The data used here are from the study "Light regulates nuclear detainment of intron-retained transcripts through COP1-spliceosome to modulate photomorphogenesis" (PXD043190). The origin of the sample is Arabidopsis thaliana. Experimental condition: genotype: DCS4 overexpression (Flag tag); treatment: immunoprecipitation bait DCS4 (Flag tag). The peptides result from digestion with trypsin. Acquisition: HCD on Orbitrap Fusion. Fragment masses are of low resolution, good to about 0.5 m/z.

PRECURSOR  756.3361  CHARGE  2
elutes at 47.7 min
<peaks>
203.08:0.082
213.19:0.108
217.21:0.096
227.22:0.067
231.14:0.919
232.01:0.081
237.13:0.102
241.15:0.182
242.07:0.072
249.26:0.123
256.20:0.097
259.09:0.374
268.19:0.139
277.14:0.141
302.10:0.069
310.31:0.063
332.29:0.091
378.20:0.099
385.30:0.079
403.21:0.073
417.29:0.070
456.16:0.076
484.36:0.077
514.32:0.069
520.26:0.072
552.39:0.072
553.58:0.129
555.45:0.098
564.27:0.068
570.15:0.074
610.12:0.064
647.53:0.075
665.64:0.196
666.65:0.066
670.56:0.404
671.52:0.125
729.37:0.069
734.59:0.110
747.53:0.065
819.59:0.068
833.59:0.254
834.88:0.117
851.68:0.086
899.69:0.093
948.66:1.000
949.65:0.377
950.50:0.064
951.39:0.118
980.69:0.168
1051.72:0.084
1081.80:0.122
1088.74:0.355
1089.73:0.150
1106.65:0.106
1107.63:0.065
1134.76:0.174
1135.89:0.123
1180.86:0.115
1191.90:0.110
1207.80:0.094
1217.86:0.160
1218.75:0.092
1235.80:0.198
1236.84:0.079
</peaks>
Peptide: RVEVADYDWTEE [99%]
Mass error: +0.0 ppm | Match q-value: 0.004 | Specificity: one end was not made by the enzyme | Order taken from the database: R1-E3
Ion assignments:
m/z 277.14: y2
m/z 378.20: y3
m/z 385.30: b3
m/z 484.36: b4
m/z 555.45: b5
m/z 564.27: y4
m/z 670.56: b6
m/z 671.52: b6 isotope
m/z 747.53: precursor-H2O(2+)
m/z 833.59: b7
m/z 948.66: b8
m/z 949.65: b8 isotope
m/z 1134.76: b9
m/z 1135.89: b9 isotope
m/z 1207.80: a10
m/z 1235.80: b10
m/z 1236.84: b10 isotope